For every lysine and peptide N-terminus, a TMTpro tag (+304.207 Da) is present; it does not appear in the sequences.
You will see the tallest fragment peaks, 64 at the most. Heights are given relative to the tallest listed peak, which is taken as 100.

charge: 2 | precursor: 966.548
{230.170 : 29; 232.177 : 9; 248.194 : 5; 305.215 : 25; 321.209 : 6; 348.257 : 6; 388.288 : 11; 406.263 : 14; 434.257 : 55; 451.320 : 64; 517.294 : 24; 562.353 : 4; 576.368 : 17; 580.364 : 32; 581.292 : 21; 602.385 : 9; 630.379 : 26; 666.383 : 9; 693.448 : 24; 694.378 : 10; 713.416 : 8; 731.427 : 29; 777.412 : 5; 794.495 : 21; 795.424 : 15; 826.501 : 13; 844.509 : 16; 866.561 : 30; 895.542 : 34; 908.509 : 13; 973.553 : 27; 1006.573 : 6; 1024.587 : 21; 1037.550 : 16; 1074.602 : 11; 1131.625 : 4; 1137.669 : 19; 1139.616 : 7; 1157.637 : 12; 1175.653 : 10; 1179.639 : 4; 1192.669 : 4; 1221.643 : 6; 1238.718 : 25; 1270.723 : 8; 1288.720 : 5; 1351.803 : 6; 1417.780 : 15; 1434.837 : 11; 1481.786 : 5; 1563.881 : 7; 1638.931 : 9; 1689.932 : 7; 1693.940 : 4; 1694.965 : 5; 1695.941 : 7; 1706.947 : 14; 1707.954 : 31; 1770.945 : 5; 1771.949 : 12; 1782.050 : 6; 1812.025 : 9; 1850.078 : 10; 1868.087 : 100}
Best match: EM[Oxidation]ITLETTLEK
Estimated probability: 99%
Modifications: oxidation on M2; Elemental formula: C72[13C]14H148N14[15N]4O28S; Theoretical neutral mass: 1931.0782 Da; Matched intensity: 60%; Cleavages seen: 10 of 10; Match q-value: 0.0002; Protein match: V-type proton ATPase 116 kDa subunit a 4 (Atp6v0a4, Q920R6); Organism: Mus musculus; Measured neutral mass: 1931.081 Da
Peak labels:
305.22: whole tag
406.26: a_1+
434.26: b_1+
451.32: y_1+
517.29: b_2-CH4SO+
562.35: y_2-H2O+
580.36: y_2+
581.29: b_2+
630.38: b_3-CH4SO+
666.38: a_3+
693.45: y_3+
694.38: b_3+
731.43: b_4-CH4SO+
777.41: b_4-H2O+
794.50: y_4+
795.42: b_4+
844.51: b_5-CH4SO+
895.54: y_5+
908.51: b_5+
973.55: b_6-CH4SO+
1006.57: y_6-H2O+
1024.59: y_6+
1037.55: b_6+
1074.60: b_7-CH4SO+
1137.67: y_7+
1175.65: b_8-CH4SO+
1221.64: b_8-H2O+
1238.72: y_8+
1351.80: y_9+
1417.78: b_10-CH4SO+
1434.84: y_10-CH4SO+
1481.79: b_10+

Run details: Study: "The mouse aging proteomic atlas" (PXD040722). Taxon: Mus musculus. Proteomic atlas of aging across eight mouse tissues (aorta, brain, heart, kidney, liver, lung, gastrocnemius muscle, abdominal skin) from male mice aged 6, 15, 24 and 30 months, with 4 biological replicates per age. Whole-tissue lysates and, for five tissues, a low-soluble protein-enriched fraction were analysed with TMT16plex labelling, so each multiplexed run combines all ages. The proteins were cleaved with trypsin. Instrument for these spectra: Orbitrap Fusion Lumos.